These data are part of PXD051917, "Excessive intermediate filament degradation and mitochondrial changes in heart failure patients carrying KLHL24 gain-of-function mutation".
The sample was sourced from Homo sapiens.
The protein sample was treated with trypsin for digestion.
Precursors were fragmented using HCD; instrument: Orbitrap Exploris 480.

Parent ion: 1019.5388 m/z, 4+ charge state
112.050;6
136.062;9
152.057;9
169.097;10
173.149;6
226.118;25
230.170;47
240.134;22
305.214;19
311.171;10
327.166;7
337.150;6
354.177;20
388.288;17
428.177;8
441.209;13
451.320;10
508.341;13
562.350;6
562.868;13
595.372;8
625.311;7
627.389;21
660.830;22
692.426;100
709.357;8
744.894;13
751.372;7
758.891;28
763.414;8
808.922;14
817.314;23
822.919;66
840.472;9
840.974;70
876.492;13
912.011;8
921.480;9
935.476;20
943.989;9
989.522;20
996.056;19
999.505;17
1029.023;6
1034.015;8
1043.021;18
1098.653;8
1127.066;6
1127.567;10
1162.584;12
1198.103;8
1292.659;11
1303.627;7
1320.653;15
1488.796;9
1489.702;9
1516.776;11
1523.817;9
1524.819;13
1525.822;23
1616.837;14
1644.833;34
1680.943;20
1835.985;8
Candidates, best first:
- (ac)-MEEGGRDK(tmtpro)APVQPQQSPAAAPGGTDEK(tmtpro)PSGK(tmtpro) - 0.99
Modifications: acetylation on the N-terminus, a TMTpro tag on K8, a TMTpro tag on K27 and a TMTpro tag on K31
Chemical formula: C155[13C]21H287N43[15N]6O58S
Theoretical neutral mass: 4074.1262 Da
Precursor mass error: -0.0 ppm
Matched intensity: 73%
Cleavages seen: 18 of 30
Source protein: 26S proteasome non-ATPase regulatory subunit 2 (PSMD2, Q13200)
Organism: Homo sapiens
Stretches of unproven order: M1-D7, P13-Q14, P17-A18, P21-D25
Fragment matches:
mz,ion
451.320,y1 +K(tmtpro)
508.341,y2 +G
595.372,y3 +S
692.426,y4 +P
562.868,y5²⁺ +K(tmtpro)
627.389,y6²⁺ +E
1680.943,y11
840.974,y11²⁺
876.492,y12²⁺ +A
912.011,y13²⁺ +A
996.056,y15²⁺ +PA
817.314,b7
625.311,b8²⁺ +K(tmtpro)
1320.653,b9 +A
660.830,b9²⁺
709.357,b10²⁺ +P
1516.776,b11 +V
758.891,b11²⁺
1644.833,b12 +Q
822.919,b12²⁺
935.476,b14²⁺ +PQ
999.505,b15²⁺ +Q
1043.021,b16²⁺ +S
1127.066,b18²⁺ +PA
1162.584,b19²⁺ +A
1198.103,b20²⁺ +A
1034.015,b16-H2O²⁺
1292.659,a9
1616.837,a12
169.097,internal-AP
226.118,internal-QP
240.134,internal-PAA
311.171,internal-PAAA
327.166,internal-SPAA
354.177,internal-QPQ
428.177,internal-PGGTD
441.209,internal-PQQS
562.350,internal-EK(tmtpro)
305.214,tag ion
1127.567,b18²⁺ 13C